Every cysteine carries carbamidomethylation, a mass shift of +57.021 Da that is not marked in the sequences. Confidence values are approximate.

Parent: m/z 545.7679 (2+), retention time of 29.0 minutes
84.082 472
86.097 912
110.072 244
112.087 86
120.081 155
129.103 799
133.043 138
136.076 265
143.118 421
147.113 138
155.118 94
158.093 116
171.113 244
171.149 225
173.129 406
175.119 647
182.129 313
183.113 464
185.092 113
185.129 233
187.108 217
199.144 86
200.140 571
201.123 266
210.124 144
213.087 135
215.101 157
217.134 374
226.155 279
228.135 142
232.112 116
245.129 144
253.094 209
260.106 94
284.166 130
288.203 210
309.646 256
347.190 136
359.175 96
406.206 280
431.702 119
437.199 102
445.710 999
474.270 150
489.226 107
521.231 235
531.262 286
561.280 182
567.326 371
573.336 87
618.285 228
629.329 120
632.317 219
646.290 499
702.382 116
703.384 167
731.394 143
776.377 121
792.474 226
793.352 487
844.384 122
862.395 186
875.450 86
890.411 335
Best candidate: ISPFDNQNR [firm]
Modifications: none
Molecular formula: C46H71N15O16
Bonds covered: 6 of 8
From protein: Peptide chain release factor 2 (prfB, Q0RR11)
Location: 201-209
Protein's organism: Frankia alni
Precursor neutral mass: 1089.521 Da
Assignments:
* 86.097 = Imm-L/I
* 112.087 = Imm-R-NH3
* 120.081 = Imm-F
* 158.093 = y1-NH3
* 173.129 = a2
* 175.119 = y1
* 183.113 = b2-H2O
* 201.123 = b2
* 437.199 = y7-NH3++
* 445.710 = y7++
* 489.226 = y8++
* 531.262 = y4
* 646.290 = y5
* 793.352 = y6
* 890.411 = y7

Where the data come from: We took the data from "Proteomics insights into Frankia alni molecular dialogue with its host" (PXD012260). Derived from Frankia alni ACN14a. Conditions of this sample: strain: ACN14a. The proteins underwent trypsin digestion. Instrument = Q Exactive.